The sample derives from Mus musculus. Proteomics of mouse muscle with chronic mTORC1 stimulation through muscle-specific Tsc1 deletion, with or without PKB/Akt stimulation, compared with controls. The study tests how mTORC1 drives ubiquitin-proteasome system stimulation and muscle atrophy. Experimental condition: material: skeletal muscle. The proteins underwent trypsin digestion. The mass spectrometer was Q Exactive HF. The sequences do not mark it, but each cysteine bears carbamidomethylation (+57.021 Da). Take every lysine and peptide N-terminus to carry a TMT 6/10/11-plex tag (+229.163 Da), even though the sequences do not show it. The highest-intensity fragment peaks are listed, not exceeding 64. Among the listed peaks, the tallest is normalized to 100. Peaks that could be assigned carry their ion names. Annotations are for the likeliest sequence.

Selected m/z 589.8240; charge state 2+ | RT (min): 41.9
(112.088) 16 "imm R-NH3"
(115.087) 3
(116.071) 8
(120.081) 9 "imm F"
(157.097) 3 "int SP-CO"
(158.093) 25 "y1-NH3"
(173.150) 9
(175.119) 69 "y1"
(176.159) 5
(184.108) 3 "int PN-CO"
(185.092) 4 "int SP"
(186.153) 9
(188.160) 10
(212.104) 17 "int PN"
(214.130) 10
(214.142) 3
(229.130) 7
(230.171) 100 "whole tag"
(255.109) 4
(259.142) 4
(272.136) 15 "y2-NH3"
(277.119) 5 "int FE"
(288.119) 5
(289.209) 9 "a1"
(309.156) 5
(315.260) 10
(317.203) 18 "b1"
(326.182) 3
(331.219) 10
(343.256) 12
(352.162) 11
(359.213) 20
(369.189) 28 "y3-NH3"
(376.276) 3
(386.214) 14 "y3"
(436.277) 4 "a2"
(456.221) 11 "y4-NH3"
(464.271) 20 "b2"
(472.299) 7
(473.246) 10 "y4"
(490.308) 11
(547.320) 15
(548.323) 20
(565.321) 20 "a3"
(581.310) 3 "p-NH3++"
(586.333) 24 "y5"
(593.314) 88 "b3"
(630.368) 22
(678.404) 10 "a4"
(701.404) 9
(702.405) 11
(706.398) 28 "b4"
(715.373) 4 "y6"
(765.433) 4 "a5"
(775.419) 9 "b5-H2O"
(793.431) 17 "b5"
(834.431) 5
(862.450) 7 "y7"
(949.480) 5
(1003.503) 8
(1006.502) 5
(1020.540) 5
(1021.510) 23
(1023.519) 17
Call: SFEISPNR [0.99]
Calculated mass: 1177.6294 Da
Matched intensity: 66%
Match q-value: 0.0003
Order not shown by the fragments: P6-N7
Probably co-isolated: IATDALSTR (2+), giving 547.32 y5, 630.37 b4, 701.40 b5, 834.43 y8